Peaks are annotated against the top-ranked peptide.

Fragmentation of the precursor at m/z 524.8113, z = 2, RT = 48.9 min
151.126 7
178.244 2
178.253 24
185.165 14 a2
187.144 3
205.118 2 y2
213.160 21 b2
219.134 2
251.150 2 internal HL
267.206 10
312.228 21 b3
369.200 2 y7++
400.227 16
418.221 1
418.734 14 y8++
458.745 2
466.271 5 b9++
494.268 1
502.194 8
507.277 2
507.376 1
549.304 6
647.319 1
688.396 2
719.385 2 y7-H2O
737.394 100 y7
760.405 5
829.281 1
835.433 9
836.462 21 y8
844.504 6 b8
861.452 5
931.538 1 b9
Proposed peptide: VLVPGHLQSV
Posterior probability: 0.90
Other contenders: none in contention
Chemical formula: C48H81N13O13; Monoisotopic mass: 1047.6077 Da; Precursor error: +0.3 ppm; Intensity explained: 66%; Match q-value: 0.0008; Protein match: POU domain, class 2, transcription factor 3 (POU2F3, Q9UKI9); Location: 98-107; Species: Homo sapiens; Neutral mass: 1047.608 Da

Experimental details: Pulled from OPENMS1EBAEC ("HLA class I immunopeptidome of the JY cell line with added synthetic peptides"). Organism: Homo sapiens. The sample: strain: JY cell line. Digestion protocol: none (no protease). MS/MS fragmentation: CID.